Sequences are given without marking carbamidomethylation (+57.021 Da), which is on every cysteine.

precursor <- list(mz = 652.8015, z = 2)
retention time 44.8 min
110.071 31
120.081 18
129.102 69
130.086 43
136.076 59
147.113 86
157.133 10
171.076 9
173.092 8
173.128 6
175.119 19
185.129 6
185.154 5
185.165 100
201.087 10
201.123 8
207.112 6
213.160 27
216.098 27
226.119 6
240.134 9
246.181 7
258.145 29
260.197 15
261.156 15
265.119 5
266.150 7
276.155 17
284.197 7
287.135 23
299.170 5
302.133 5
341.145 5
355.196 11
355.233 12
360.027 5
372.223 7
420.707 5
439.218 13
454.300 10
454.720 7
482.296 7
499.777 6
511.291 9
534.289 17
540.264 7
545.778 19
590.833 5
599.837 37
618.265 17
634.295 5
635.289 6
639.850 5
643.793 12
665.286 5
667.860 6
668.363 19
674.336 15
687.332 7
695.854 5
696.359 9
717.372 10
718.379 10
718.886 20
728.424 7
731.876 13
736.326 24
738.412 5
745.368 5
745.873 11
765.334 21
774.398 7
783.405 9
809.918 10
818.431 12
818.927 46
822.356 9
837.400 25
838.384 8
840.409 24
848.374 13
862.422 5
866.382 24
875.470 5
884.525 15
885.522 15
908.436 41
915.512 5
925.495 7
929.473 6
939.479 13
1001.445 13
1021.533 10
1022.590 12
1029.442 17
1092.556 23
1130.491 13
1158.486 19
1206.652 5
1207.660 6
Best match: CRDSVFTYEK (99%)
Modifications: only the fixed ones; Theoretical neutral mass: 1303.5867 Da; Error: +1.3 ppm; Cleavages seen: 5 of 9; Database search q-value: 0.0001; Source protein: Isoleucine--tRNA ligase (ileS, A0A857DG91); Position in protein: 121-130; Organism: Dehalobacter restrictus
Assigned peaks: 120.081: imm. F | 129.102: y1-H2O | 130.086: y1-NH3 | 136.076: imm. Y | 147.113: y1 | 258.145: y2-H2O | 276.155: y2 | 302.133: int. DSV | 439.218: y3 | 540.264: y4 | 618.265: b5 | 643.793: precursor-H2O++ | 687.332: y5 | 765.334: b6 | 838.384: a7 | 848.374: b7-H2O | 866.382: b7 | 1001.445: a8 | 1029.442: b8 | 1130.491: a9 | 1158.486: b9

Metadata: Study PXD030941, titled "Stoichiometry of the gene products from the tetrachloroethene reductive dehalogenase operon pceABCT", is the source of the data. Organism of origin: Dehalobacter restrictus. The digestion used trypsin. The instrument in this experiment was Orbitrap Exploris 480; ions were fragmented by HCD.